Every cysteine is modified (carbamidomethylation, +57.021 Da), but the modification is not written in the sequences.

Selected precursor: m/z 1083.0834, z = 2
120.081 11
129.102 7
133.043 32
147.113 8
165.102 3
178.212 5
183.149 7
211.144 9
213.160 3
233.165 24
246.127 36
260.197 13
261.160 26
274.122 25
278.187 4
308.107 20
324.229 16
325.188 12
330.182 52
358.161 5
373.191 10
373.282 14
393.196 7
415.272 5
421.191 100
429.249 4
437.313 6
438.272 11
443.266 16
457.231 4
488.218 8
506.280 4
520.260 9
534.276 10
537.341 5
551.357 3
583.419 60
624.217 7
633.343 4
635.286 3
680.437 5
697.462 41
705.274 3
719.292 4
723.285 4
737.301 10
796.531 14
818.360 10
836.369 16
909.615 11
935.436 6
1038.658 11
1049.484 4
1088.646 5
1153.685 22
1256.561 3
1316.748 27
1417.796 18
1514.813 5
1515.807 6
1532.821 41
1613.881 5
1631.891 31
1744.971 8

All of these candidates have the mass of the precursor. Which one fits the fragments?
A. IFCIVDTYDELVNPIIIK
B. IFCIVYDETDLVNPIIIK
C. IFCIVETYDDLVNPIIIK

Candidate A.

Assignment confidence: 99%
Ion assignments:
imm. F 120.081
y1-18 129.102
imm. C(cam) 133.043
y1 147.113
int(PI-28) 183.149
int(PI) 211.144
int(IV) 213.160
a2 233.165
int(CI-28) 246.127
y2 260.197
b2 261.160
int(CI) 274.122
int(FC) 308.107
int(PII) 324.229
int(NPI) 325.188
int(DEL) 358.161
int(CIV) 373.191
y3 373.282
a3 393.196
b3 421.191
int(PIII) 437.313
int(NPII) 438.272
int(DELV) 457.231
int(CIVD) 488.218
a4 506.280
int(FCIV) 520.260
b4 534.276
y5 583.419
b5 633.343
y6-17 680.437
y6 697.462
y7 796.531
y8 909.615
y9 1038.658
y10 1153.685
b10 1256.561
y11 1316.748
y12 1417.796
y13-18 1514.813
y13-17 1515.807
y13 1532.821
y14-18 1613.881
y14 1631.891
y15 1744.971